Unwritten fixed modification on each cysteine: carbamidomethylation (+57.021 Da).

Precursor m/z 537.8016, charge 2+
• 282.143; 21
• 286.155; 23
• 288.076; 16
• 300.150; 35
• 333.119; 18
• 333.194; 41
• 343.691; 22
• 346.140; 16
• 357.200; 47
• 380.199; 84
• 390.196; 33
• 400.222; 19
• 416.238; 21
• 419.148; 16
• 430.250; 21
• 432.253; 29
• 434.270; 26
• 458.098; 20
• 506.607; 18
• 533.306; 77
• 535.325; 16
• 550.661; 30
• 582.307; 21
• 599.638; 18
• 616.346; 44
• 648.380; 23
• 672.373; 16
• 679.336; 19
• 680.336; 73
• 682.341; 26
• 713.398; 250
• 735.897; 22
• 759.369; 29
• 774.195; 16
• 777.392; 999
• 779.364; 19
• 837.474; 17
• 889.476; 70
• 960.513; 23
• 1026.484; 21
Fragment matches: 333.194 y3, 432.253 y4, 533.306 y5, 680.336 y6, 777.392 y7, 713.398 y7-64, 759.369 y7-18, 380.199 y7-18^2+, 346.140 int(PM[Oxidation]T)
Call: LALPM[Oxidation]TVSAR (very high)
Elemental formula: C46H83N13O14S
Precursor mass error: -1.6 ppm
Share of listed intensity explained: 68%
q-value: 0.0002
Source protein: 2'-deoxycytidine 5'-triphosphate deaminase (CCNA_02320, A0A0H3C8S3)
Taxon: Caulobacter vibrioides
Observed mass: 1073.589 Da
Order not fixed by the main ion series: L1-L3, S8-R10

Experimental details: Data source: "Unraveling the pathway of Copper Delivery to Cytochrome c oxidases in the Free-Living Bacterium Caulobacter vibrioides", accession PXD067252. Material from Caulobacter vibrioides NA1000 was analysed. Sample conditions: strain: NA1000; material: whole cells. The proteins had been digested by trypsin. The experiment used timsTOF Pro as its mass spectrometer.